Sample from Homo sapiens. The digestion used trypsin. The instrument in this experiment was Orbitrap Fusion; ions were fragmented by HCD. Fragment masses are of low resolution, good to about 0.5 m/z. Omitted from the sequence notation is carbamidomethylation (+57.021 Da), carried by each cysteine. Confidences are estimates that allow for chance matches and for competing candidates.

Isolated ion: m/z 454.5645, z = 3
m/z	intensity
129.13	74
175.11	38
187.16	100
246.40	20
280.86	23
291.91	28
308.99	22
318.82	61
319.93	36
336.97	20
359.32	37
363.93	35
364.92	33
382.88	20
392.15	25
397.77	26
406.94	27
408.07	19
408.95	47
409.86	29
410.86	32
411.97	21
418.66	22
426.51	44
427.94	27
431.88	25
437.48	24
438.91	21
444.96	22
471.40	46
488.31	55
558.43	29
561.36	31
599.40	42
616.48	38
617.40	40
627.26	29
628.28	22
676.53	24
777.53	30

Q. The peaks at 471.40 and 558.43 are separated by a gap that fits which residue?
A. gap=87.03; residue=serine (S); residue mass=87.03

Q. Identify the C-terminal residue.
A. Residue: arginine (R).

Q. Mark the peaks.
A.
  175.11 y1 +R
  246.40 y2 +A
  359.32 y3 +L
  488.31 y4 +E
  616.48 y5 +Q
  308.99 y5++
  617.40 y11++
  471.40 b4
  558.43 b5 +S

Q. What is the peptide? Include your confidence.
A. QRADSSTQELAR
Probability: 99%

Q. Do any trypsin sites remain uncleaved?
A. Yes, 1: after R2.

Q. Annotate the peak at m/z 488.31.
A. The annotation at m/z 488.31 is y4, which stands for the last 4 residues (ELAR), charge 1+.

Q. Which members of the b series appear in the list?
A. b4 and b5.